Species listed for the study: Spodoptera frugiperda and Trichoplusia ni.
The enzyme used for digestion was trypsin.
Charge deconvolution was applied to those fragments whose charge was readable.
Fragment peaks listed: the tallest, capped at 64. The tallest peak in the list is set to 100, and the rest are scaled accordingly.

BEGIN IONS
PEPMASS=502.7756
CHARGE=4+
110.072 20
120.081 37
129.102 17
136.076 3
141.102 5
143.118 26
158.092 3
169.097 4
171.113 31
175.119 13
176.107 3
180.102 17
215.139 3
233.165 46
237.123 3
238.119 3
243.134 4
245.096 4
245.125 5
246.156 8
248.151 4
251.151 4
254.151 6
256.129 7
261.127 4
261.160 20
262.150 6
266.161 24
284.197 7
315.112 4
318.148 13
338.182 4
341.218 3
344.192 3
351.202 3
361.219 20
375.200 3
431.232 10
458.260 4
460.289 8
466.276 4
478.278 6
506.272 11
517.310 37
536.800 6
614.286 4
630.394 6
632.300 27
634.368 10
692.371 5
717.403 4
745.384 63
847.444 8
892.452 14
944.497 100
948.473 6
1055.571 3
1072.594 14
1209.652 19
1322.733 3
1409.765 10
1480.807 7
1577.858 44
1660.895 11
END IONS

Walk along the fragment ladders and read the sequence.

A neutral mass of 2007.073 Da follows from the precursor at m/z 502.7756 with charge 4+.

y series (read from the C-terminus; start 19.018, water plus a proton):
y1 175.119: +156.101 = R
y2 262.150: +87.031 = S
y3 361.219: +99.069 = V
y4 460.289: +99.070 = V
y5 517.310: +57.021 = G
y6 630.394: +113.084 = L/I
y8 847.444: +217.050 = a gap (could be C(+57.02) + G, in either order)
y9 944.497: +97.053 = P
y10 1072.594: +128.097 = K
y11 1209.652: +137.058 = H
y12 1322.733: +113.081 = L/I
y13 1409.765: +87.032 = S
y14 1480.807: +71.042 = A
y15 1577.858: +97.051 = P
Final y -> MH+: 430.22 = a gap, left open

The b ladder begins at 1.007 (a proton) and is read from the N-terminus:
b2 171.113: +170.106 = a gap (could be A + V, or G + L/I, in either order)
b3 284.197: +113.084 = L/I
b4 431.232: +147.035 = M(+15.99)

What the steps support is [170.106 Da]LM[Oxidation]PASLHKP[217.050 Da]LGVVSR; they leave the rest open. Any L could be I.

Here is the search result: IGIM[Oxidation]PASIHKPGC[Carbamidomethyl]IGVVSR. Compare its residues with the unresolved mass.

IG accounts for the 170.106 gap (calc. 170.106).
GC[Carbamidomethyl] accounts for the 217.050 gap (calc. 217.052).
Whole peptide: calculated 2007.076 Da, measured 2007.073.

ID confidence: confident, 99%
Peak annotations:
y9: 944.497
y15: 1577.858
y5: 517.310
b2: 171.113
a2: 143.118
internal-HK: 266.161
imm H: 110.072
y3: 361.219
y11: 1209.652
y10: 1072.594
internal-GIM[Oxidation]: 318.148
y1: 175.119
internal-PASIH: 506.272
y16-CH4SO: 1660.895
internal-PASIHK: 634.368
y13: 1409.765
b4: 431.232
y4: 460.289
y8: 847.444
b3: 284.197
y14: 1480.807
internal-PAS: 256.129
y10++: 536.800
y6: 630.394
y2: 262.150
internal-PA-CO: 141.102
y2-NH3: 245.125
internal-SIH: 338.182
internal-PA: 169.097
internal-IM[Oxidation]: 261.127
internal-IH: 251.151
internal-PGC[Carbamidomethyl]: 315.112
internal-SIHK: 466.276
internal-M[Oxidation]P: 245.096
y1-NH3: 158.092
y10-NH3: 1055.571
internal-PAS-H2O: 238.119
y12: 1322.733
y3-NH3: 344.192